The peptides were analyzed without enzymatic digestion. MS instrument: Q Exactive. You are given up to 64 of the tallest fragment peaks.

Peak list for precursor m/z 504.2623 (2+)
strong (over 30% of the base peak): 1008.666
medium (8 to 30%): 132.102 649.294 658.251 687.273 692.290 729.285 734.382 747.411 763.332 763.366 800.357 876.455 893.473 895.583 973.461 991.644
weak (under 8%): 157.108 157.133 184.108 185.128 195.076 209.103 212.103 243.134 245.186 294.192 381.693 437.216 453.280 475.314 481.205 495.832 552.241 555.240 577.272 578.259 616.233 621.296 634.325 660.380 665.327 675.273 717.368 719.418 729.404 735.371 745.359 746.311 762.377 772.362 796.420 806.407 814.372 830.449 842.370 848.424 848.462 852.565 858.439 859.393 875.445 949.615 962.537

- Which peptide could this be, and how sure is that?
  NPDEVHAIL
Confidence: very high
Could also be: none in contention

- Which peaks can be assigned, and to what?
  132.102 (y1); 245.186 (y2); 453.280 (y4); 796.420 (y7); 893.473 (y8); 212.103 (b2); 555.240 (b5); 763.332 (b7); 195.076 (b2-NH3); 675.273 (b6-NH3); 746.311 (b7-NH3); 859.393 (b8-NH3); 184.108 (a2)

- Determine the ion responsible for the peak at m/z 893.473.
  m/z 893.473 is y8: the last 8 residues (PDEVHAIL), charge 1+.

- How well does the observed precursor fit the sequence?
  Theoretical m/z 504.2615; mass error +1.7 ppm.

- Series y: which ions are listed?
  y1, y2, y4, y7 and y8.

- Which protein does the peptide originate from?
  Protein FAM83D (FAM83D, Q9H4H8), residues 61 to 69.